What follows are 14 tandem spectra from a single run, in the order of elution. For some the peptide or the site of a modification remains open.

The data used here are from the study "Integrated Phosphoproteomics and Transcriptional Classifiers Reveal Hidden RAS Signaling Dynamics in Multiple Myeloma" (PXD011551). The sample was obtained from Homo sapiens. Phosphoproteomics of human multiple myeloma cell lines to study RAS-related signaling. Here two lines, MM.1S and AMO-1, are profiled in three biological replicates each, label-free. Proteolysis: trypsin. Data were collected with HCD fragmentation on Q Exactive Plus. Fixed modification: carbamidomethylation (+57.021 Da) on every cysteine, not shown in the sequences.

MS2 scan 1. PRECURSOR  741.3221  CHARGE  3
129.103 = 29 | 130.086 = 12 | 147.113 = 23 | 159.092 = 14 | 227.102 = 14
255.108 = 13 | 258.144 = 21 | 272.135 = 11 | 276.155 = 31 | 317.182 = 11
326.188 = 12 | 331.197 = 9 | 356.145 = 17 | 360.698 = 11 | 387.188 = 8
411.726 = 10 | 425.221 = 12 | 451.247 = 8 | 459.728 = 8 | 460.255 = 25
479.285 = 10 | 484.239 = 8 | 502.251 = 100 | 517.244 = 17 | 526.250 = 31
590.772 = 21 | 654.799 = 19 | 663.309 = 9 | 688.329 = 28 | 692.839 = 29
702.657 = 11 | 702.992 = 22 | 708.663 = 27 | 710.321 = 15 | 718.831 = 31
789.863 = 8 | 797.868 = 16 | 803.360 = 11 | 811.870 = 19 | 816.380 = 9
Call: KRGHTAS[+79.9663]ESDEQQWPEEK [70%]; or KRGHT[+79.9663]ASESDEQQWPEEK [30%]
Positional isomers that this scan does not fully resolve.
Protein match: Sister chromatid cohesion protein PDS5 homolog B (PDS5B, Q9NTI5) | Organism: Homo sapiens | Neutral mass: 2220.944 Da
Labelled peaks (best match): 147.113 -> y1 +K; 276.155 -> y2 +E; 502.251 -> y4 +PE; 688.329 -> y5 +W; 479.285 -> b4; 326.188 -> b6++ +TA; 129.103 -> y1-H2O; 130.086 -> y1-NH3; 258.144 -> y2-H2O; 387.188 -> y3-H2O; 484.239 -> y4-H2O; 317.182 -> b6-H2O++; 360.698 -> b7-H3PO4++; 425.221 -> b8-H3PO4++; 526.250 -> b10-H3PO4++; 590.772 -> b11-H3PO4++; 654.799 -> b12-H3PO4++; 718.831 -> b13-H3PO4++; 811.870 -> b14-H3PO4++; 708.663 -> precursor-H3PO4+++; 227.102 -> int. PE; 356.145 -> int. PEE; 159.092 -> immonium W

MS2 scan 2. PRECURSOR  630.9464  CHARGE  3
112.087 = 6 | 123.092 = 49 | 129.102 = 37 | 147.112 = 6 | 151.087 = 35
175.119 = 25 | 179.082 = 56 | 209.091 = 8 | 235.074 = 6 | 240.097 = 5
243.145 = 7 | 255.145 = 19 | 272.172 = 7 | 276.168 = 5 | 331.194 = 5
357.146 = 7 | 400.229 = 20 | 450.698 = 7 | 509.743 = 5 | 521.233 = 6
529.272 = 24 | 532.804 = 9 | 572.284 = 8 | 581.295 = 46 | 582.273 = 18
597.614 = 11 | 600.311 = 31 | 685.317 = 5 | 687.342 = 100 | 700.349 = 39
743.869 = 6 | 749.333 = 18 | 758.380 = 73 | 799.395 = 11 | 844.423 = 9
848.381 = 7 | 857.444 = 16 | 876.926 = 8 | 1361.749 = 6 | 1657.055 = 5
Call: NKTS[+79.9663]TTSSM[+15.9949]VASAEQPR [30%]; or NKTST[+79.9663]TSSM[+15.9949]VASAEQPR [15%]; or NKT[+79.9663]STTSSM[+15.9949]VASAEQPR [15%]; or NKTSTTS[+79.9663]SM[+15.9949]VASAEQPR [10%]; or anything else [30%]
Positional isomers that this scan does not fully resolve.
Neutral mass: 1889.817 Da
Labelled peaks (best match): 175.119 -> y1 +R; 272.172 -> y2 +P; 400.229 -> y3 +Q; 529.272 -> y4 +E; 600.311 -> y5 +A; 687.342 -> y6 +S; 758.380 -> y7 +A; 857.444 -> y8 +V; 243.145 -> b2 +NK; 357.146 -> b6++; 255.145 -> y2-NH3; 235.074 -> int. SM[+15.9949]; 112.087 -> immonium R-NH3

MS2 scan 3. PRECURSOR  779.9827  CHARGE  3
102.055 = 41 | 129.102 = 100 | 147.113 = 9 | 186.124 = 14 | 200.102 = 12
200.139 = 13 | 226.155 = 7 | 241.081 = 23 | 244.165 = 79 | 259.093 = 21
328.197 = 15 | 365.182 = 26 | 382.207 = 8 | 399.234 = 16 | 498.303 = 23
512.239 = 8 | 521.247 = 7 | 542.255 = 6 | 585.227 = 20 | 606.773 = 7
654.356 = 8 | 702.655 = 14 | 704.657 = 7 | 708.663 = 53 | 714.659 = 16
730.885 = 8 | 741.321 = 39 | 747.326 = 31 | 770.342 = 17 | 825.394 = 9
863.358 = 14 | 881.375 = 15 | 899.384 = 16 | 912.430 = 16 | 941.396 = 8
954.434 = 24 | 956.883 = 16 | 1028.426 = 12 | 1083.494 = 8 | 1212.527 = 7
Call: KAQAVS[+79.9663]EEEEEEEGKSSS[+79.9663]PK [75%]; or KAQAVS[+79.9663]EEEEEEEGKS[+79.9663]SSPK [15%]; or KAQAVS[+79.9663]EEEEEEEGKSS[+79.9663]SPK [10%]
Positional isomers that this scan does not fully resolve.
Protein match: ATP-dependent RNA helicase DDX24 (DDX24, Q9GZR7) | Organism: Homo sapiens | Neutral mass: 2336.926 Da
Labelled peaks (best match): 147.113 -> y1 +K; 244.165 -> y2 +P; 585.227 -> y5 +SSS[+79.9663]; 770.342 -> y7 +GK; 899.384 -> y8 +E; 1028.426 -> y9 +E; 200.139 -> b2 +KA; 328.197 -> b3 +Q; 399.234 -> b4 +A; 498.303 -> b5 +V; 129.102 -> y1-H2O; 226.155 -> y2-H2O; 881.375 -> y8-H2O; 956.883 -> y17-H3PO4++; 382.207 -> b4-NH3; 1083.494 -> b10-H3PO4; 542.255 -> b10-H3PO4++; 1212.527 -> b11-H3PO4; 606.773 -> b11-H3PO4++; 747.326 -> precursor-H3PO4+++; 186.124 -> int. GK; 200.102 -> int. AQ; 241.081 -> int. EE-H2O; 259.093 -> int. EE; 102.055 -> immonium E

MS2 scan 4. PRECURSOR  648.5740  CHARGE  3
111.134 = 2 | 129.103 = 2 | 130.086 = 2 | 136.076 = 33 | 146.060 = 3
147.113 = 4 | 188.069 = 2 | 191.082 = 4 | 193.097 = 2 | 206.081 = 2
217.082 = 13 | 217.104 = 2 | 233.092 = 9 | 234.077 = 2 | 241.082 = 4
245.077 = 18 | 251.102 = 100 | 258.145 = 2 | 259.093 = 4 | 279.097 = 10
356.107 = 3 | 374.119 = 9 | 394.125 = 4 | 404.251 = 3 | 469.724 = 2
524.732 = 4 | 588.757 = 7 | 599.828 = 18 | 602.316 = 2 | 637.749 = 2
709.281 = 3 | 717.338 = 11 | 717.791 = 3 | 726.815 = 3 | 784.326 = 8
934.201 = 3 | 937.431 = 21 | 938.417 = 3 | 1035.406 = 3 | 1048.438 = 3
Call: DYDEEEQGYDS[+79.9663]EKEK [99%]
Intensity explained: 78% | Bonds covered: 5 of 14 | Protein match: Serine/arginine-rich splicing factor 11 (SRSF11, Q05519) | Organism: Homo sapiens | Neutral mass: 1942.700 Da | Stretches of unproven order: D1-Y2, E4-Q7, G8-E12, K13-E14
Labelled peaks: 147.113 -> y1 +K; 404.251 -> y3 +KE; 1035.406 -> y8; 279.097 -> b2 +DY; 394.125 -> b3 +D; 129.103 -> y1-H2O; 130.086 -> y1-NH3; 258.145 -> y2-H2O; 602.316 -> y5-H3PO4; 717.338 -> y6-H3PO4; 937.431 -> y8-H3PO4; 637.749 -> y10-H2O++; 726.815 -> y12-H3PO4++; 784.326 -> y13-H3PO4++; 251.102 -> a2; 217.082 -> int. DE-CO; 241.082 -> int. EE-H2O; 245.077 -> int. DE; 259.093 -> int. EE; 356.107 -> int. DEE-H2O; 374.119 -> int. DEE; 136.076 -> immonium Y

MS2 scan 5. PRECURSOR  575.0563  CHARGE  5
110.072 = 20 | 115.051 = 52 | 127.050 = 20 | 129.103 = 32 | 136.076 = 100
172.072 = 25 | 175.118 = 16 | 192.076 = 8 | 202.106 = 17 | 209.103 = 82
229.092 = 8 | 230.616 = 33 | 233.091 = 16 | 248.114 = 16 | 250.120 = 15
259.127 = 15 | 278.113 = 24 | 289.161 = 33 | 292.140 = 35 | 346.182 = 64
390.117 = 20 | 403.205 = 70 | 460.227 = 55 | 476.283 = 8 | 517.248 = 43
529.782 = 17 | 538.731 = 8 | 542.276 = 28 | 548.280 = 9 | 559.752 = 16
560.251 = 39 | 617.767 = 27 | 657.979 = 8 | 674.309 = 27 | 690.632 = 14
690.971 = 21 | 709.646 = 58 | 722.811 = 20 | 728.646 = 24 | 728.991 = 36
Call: AHT[+79.9663]PTPGIYMGRPTHSGGGGGGGGGGGGGGGGR [90%]
Intensity explained: 68% | Bonds covered: 11 of 32 | Protein match: Transformer-2 protein homolog alpha (TRA2A, Q13595) | Organism: Homo sapiens | Neutral mass: 2870.245 Da | Stretches of unproven order: A1-H2, P4-G21
Labelled peaks: 175.118 -> y1 +R; 289.161 -> y3 +GG; 346.182 -> y4 +G; 403.205 -> y5 +G; 202.106 -> y5++; 460.227 -> y6 +G; 230.616 -> y6++; 517.248 -> y7 +G; 259.127 -> y7++; 209.103 -> b2 +AH; 390.117 -> b3 +T[+79.9663]; 690.632 -> b21+++; 709.646 -> b22+++ +G; 728.646 -> b23+++ +G; 292.140 -> b3-H3PO4; 115.051 -> int. GG; 172.072 -> int. GGG; 229.092 -> int. GGGG; 110.072 -> immonium H; 136.076 -> immonium Y; 690.971 -> b21+++ iso1

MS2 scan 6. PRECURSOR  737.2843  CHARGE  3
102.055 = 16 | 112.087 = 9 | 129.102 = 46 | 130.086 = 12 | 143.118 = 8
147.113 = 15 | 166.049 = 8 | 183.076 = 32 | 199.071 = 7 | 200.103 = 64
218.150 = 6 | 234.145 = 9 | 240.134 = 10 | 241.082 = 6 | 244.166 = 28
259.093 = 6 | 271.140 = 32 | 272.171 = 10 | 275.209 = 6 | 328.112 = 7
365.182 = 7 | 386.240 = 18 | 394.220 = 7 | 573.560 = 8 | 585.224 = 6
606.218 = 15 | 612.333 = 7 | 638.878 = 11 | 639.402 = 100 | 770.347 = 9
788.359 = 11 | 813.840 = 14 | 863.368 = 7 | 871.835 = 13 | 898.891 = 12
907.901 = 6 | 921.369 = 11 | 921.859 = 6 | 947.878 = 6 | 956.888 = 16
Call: AQAVS[+79.9663]EEEEEEEGKSSS[+79.9663]PK [45%]; or AQAVS[+79.9663]EEEEEEEGKS[+79.9663]SSPK [20%]; or AQAVS[+79.9663]EEEEEEEGKSS[+79.9663]SPK [15%]; or anything else [20%]
Positional isomers that this scan does not fully resolve.
Protein match: ATP-dependent RNA helicase DDX24 (DDX24, Q9GZR7) | Organism: Homo sapiens | Neutral mass: 2208.831 Da
Labelled peaks (best match): 147.113 -> y1 +K; 244.166 -> y2 +P; 585.224 -> y5 +SSS[+79.9663]; 770.347 -> y7 +GK; 200.103 -> b2 +AQ; 271.140 -> b3 +A; 129.102 -> y1-H2O; 130.086 -> y1-NH3; 871.835 -> y15-H3PO4++; 921.369 -> y16-H3PO4++; 956.888 -> y17-H3PO4++; 183.076 -> b2-NH3; 102.055 -> immonium E

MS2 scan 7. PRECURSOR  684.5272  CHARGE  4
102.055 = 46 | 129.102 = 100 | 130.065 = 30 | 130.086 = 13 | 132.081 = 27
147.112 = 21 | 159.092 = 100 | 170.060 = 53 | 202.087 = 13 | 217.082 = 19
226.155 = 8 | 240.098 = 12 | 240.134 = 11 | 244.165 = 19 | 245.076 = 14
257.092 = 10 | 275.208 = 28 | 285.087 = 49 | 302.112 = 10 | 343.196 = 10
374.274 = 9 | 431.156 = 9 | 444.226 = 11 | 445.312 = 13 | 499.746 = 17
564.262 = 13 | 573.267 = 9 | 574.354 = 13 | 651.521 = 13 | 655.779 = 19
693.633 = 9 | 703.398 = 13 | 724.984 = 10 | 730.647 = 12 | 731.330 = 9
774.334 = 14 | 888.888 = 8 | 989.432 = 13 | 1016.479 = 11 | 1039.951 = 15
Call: WDEQTSNTKGDDDEES[+79.9663]DEEAVKK [98%]
Intensity explained: 54% | Bonds covered: 8 of 22 | Protein match: U4/U6 small nuclear ribonucleoprotein Prp3 (PRPF3, O43395) | Organism: Homo sapiens | Neutral mass: 2734.080 Da | Stretches of unproven order: W1-D2, Q4-D17
Labelled peaks: 147.112 -> y1 +K; 275.208 -> y2 +K; 374.274 -> y3 +V; 445.312 -> y4 +A; 574.354 -> y5 +E; 703.398 -> y6 +E; 302.112 -> b2 +WD; 431.156 -> b3 +E; 129.102 -> y1-H2O; 130.086 -> y1-NH3; 343.196 -> y6-H2O++; 444.226 -> y8-H3PO4++; 1016.479 -> y9-H3PO4; 573.267 -> y10-H3PO4++; 888.888 -> y16-H3PO4++; 989.432 -> y18-H3PO4++; 1039.951 -> y19-H3PO4++; 102.055 -> immonium E; 159.092 -> immonium W

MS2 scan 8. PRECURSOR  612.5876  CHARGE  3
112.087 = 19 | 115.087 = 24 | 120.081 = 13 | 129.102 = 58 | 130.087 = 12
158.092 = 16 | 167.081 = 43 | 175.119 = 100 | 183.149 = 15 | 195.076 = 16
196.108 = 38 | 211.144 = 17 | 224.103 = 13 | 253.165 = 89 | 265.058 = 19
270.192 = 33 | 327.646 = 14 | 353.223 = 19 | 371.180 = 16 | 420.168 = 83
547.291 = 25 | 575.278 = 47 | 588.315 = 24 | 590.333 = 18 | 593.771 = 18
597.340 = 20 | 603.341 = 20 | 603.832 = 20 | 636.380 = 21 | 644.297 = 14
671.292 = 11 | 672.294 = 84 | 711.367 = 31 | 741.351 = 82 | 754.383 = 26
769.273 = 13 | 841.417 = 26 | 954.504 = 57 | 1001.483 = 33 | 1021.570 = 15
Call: TSSKESS[+79.9663]PIPS[+79.9663]PTSDR [35%]; or TS[+79.9663]SKESSPIPS[+79.9663]PTSDR [20%]; or TSS[+79.9663]KESSPIPS[+79.9663]PTSDR [15%]; or TSSKES[+79.9663]SPIPS[+79.9663]PTSDR [10%]; or anything else [20%]
Positional isomers that this scan does not fully resolve.
Neutral mass: 1834.741 Da
Labelled peaks (best match): 175.119 -> y1 +R; 575.278 -> y5; 420.168 -> y7++ +PS[+79.9663]; 158.092 -> y1-NH3; 644.297 -> y6-H3PO4; 741.351 -> y7-H3PO4; 371.180 -> y7-H3PO4++; 769.273 -> b7-H2O; 112.087 -> immonium R-NH3

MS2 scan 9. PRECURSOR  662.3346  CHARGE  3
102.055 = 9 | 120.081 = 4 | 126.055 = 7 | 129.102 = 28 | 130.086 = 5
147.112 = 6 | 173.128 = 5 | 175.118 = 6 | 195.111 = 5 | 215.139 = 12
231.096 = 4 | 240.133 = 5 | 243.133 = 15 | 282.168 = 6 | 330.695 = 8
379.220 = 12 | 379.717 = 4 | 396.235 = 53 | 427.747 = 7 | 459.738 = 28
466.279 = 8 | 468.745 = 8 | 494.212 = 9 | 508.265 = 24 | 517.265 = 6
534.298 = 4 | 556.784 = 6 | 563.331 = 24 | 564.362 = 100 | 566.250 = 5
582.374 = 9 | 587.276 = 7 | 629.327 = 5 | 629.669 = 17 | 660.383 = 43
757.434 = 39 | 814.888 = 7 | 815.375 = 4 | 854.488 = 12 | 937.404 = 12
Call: LESTS[+79.9663]PKGGPPPPPPPPPR [75%]; or LES[+79.9663]TSPKGGPPPPPPPPPR [15%]; or LEST[+79.9663]SPKGGPPPPPPPPPR [10%]
Positional isomers that this scan does not fully resolve.
Protein match: Protein ENL (MLLT1, Q03111) | Organism: Homo sapiens | Neutral mass: 1983.982 Da
Labelled peaks (best match): 175.118 -> y1 +R; 466.279 -> y4 +PPP; 563.331 -> y5 +P; 282.168 -> y5++; 660.383 -> y6 +P; 330.695 -> y6++; 757.434 -> y7 +P; 379.220 -> y7++; 854.488 -> y8 +P; 427.747 -> y8++; 243.133 -> b2 +LE; 937.404 -> b9; 566.250 -> b11++ +PP; 468.745 -> b10-H3PO4++; 517.265 -> b11-H3PO4++; 215.139 -> a2; 629.669 -> precursor-H3PO4+++; 195.111 -> int. PP; 102.055 -> immonium E

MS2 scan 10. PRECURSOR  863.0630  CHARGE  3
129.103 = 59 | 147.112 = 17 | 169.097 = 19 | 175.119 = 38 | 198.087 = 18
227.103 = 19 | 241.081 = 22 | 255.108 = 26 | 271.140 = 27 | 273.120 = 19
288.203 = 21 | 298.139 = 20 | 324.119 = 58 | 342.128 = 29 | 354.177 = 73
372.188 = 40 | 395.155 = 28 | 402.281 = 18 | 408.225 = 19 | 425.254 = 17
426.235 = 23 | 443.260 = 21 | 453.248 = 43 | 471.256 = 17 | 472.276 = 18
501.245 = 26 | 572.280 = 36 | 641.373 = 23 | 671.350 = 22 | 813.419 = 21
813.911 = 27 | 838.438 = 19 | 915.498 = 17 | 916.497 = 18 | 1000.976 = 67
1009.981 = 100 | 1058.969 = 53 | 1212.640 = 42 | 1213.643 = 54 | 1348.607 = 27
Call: VGNTVPFGAGAAVGGGGGSSSSS[+79.9663]EDVKR [15%]; or VGNTVPFGAGAAVGGGGGSSSS[+79.9663]SEDVKR [10%]; or VGNTVPFGAGAAVGGGGGSSS[+79.9663]SSEDVKR [10%]; or VGNTVPFGAGAAVGGGGGSS[+79.9663]SSSEDVKR [10%]; or anything else [55%]
Positional isomers that this scan does not fully resolve.
Neutral mass: 2586.167 Da
Labelled peaks (best match): 175.119 -> y1 +R; 402.281 -> y3 +VK; 1058.969 -> y23++; 271.140 -> b3 +VGN; 372.188 -> b4 +T; 471.256 -> b5 +V; 1348.607 -> y15-H3PO4; 1009.981 -> y23-H3PO4++; 354.177 -> b4-H2O; 453.248 -> b5-H2O; 129.103 -> a2; 443.260 -> a5; 255.108 -> int. GNT-H2O; 273.120 -> int. GNT; 501.245 -> int. PFGAGA

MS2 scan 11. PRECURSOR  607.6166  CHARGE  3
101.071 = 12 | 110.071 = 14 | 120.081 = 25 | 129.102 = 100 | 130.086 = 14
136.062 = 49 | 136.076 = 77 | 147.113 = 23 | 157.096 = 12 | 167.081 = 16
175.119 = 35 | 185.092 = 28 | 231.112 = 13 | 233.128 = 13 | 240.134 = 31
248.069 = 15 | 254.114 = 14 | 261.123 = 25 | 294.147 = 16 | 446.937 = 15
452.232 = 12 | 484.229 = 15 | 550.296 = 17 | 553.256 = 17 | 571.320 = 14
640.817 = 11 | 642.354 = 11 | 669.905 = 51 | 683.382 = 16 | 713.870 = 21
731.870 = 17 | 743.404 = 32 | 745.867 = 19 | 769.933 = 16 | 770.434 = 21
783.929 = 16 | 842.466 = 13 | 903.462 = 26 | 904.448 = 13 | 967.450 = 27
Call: YPS[+79.9663]LGQKPGGSDFLM[+15.9949]K [90%]
Intensity explained: 43% | Bonds covered: 6 of 15 | Protein match: Alpha-endosulfine (ENSA, O43768) | Organism: Homo sapiens | Neutral mass: 1819.828 Da | Stretches of unproven order: S3-L4, G5-K7, P8-L14
Labelled peaks: 147.113 -> y1 +K; 294.147 -> y2 +M[+15.9949]; 967.450 -> y9; 484.229 -> y9++; 640.817 -> y12++ +GQK; 553.256 -> y15+++ +PS[+79.9663]L; 261.123 -> b2 +YP; 129.102 -> y1-H2O; 130.086 -> y1-NH3; 452.232 -> y9-CH4SO++; 731.870 -> y14-H3PO4++; 233.128 -> a2; 101.071 -> immonium Q; 120.081 -> immonium F; 136.076 -> immonium Y

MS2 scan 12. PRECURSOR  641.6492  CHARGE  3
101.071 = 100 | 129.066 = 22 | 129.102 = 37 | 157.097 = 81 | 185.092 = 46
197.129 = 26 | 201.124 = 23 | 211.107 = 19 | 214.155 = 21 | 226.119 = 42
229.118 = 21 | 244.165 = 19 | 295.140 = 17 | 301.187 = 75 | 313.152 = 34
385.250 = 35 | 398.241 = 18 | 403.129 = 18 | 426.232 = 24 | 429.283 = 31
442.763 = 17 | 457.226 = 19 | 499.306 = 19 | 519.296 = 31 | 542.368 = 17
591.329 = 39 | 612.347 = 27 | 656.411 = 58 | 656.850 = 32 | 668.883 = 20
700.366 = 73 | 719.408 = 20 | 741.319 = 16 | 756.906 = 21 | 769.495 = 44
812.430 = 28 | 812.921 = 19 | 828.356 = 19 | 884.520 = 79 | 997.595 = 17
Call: SPQISMS[+79.9663]DIDLNLKGPK [99%]
Intensity explained: 80% | Bonds covered: 11 of 16 | Protein match: Neuroblast differentiation-associated protein AHNAK (AHNAK, Q09666) | Organism: Homo sapiens | Neutral mass: 1921.926 Da | Stretches of unproven order: S1-P2, S5-D8, P16-K17
Labelled peaks: 244.165 -> y2 +PK; 301.187 -> y3 +G; 429.283 -> y4 +K; 542.368 -> y5 +L; 656.411 -> y6 +N; 769.495 -> y7 +L; 385.250 -> y7++; 884.520 -> y8 +D; 442.763 -> y8++; 997.595 -> y9 +I; 499.306 -> y9++; 185.092 -> b2 +SP; 313.152 -> b3 +Q; 426.232 -> b4 +I; 129.102 -> y1-H2O; 591.329 -> y11-H3PO4++; 656.850 -> y12-H3PO4++; 700.366 -> y13-H3PO4++; 756.906 -> y14-H3PO4++; 295.140 -> b3-H2O; 828.356 -> b8-H3PO4; 157.097 -> a2; 398.241 -> a4; 201.124 -> int. IS; 226.119 -> int. PQ; 229.118 -> int. DI; 457.226 -> int. DIDL; 101.071 -> immonium Q

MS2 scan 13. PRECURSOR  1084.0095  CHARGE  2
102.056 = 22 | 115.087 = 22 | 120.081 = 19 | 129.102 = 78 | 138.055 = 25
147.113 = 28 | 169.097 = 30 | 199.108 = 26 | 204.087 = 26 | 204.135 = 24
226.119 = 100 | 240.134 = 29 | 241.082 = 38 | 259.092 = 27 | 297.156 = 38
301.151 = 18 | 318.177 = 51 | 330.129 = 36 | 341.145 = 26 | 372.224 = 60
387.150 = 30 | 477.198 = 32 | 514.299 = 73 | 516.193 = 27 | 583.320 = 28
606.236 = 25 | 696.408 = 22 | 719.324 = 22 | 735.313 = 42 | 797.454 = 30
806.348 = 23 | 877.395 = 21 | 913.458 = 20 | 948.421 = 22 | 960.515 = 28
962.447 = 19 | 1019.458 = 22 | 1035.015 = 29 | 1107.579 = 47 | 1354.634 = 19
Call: DKPTYDEIFYTLS[+79.9663]PVNGK [98%]
Intensity explained: 55% | Bonds covered: 5 of 17 | Protein match: EH domain-containing protein 1 (EHD1, Q9H4M9) | Organism: Homo sapiens | Neutral mass: 2166.004 Da | Stretches of unproven order: D1-I8, F9-S13, P14-V15
Labelled peaks: 147.113 -> y1 +K; 204.135 -> y2 +G; 318.177 -> y3 +N; 514.299 -> y5 +PV; 962.447 -> b8; 129.102 -> y1-H2O; 301.151 -> y3-NH3; 583.320 -> y6-H3PO4; 696.408 -> y7-H3PO4; 797.454 -> y8-H3PO4; 960.515 -> y9-H3PO4; 1107.579 -> y10-H3PO4; 913.458 -> y16-H3PO4++; 226.119 -> b2-H2O; 1035.015 -> precursor-H3PO4++; 199.108 -> int. PT; 477.198 -> int. PTYD; 719.324 -> int. PTYDEI; 102.056 -> immonium E; 120.081 -> immonium F

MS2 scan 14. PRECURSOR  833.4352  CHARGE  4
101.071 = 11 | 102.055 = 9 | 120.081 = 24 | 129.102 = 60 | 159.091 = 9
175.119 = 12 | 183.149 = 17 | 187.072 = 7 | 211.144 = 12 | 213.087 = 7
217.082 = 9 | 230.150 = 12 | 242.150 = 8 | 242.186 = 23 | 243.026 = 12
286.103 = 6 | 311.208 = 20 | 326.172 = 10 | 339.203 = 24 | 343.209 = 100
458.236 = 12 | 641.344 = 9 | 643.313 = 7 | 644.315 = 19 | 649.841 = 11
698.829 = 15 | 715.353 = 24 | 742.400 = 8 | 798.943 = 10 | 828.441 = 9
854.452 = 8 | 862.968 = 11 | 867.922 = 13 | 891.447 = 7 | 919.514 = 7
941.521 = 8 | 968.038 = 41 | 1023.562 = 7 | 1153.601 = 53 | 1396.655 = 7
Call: KLS[+79.9663]PTKEAFGEQPLQLTTKPDLLAWDPAR [95%]
Intensity explained: 84% | Bonds covered: 14 of 28 | Protein match: E3 SUMO-protein ligase CBX4 (CBX4, O00257) | Organism: Homo sapiens | Neutral mass: 3329.712 Da | Stretches of unproven order: K1-L2, S3-Q12, T17-K19, P20-D21, P27-A28
Labelled peaks: 175.119 -> y1 +R; 343.209 -> y3 +PA; 458.236 -> y4 +D; 644.315 -> y5 +W; 715.353 -> y6 +A; 828.441 -> y7 +L; 941.521 -> y8 +L; 1153.601 -> y10 +PD; 742.400 -> y13++ +TTK; 798.943 -> y14++ +L; 862.968 -> y15++ +Q; 919.514 -> y16++ +L; 968.038 -> y17++ +P; 242.186 -> b2 +KL; 1396.655 -> b12; 698.829 -> b12++; 867.922 -> b15++ +PLQ; 854.452 -> y15-NH3++; 1023.562 -> y18-NH3++; 311.208 -> b3-H3PO4; 649.841 -> b12-H3PO4++; 183.149 -> int. PL-CO; 187.072 -> int. GE; 211.144 -> int. PL; 213.087 -> int. PD; 230.150 -> int. TK; 242.150 -> int. LQ; 326.172 -> int. PDL; 339.203 -> int. QPL; 101.071 -> immonium Q; 102.055 -> immonium E; 120.081 -> immonium F; 159.091 -> immonium W